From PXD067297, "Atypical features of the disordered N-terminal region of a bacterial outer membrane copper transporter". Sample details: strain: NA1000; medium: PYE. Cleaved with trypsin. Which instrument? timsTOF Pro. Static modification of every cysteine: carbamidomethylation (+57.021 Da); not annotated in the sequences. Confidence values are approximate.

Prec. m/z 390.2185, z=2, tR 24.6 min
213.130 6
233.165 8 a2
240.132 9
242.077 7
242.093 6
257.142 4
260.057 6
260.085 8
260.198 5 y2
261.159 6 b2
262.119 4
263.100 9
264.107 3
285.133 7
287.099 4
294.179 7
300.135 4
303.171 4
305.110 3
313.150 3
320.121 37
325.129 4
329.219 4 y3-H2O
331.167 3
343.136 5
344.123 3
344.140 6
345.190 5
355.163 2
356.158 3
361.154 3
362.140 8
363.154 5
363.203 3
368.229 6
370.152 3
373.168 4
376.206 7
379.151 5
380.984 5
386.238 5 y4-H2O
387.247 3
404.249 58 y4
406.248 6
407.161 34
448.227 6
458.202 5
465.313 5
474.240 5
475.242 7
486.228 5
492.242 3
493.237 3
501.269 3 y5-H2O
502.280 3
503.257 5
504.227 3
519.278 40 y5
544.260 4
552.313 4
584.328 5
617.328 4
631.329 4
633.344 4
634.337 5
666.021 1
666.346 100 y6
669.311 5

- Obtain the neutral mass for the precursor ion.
  Take the m/z, subtract 1.00728, multiply what remains by 2, and you get 778.422 Da.

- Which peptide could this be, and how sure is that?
  1. IFDGSLK: fairly high, 90%

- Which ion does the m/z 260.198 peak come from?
  You are looking at y2 at m/z 260.198, which corresponds to the last 2 residues (LK), charge 1+.

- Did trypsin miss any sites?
  Missed cleavages: none.

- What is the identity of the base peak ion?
  The ion at m/z 666.346 is y6, corresponding to the last 6 residues (FDGSLK), charge 1+.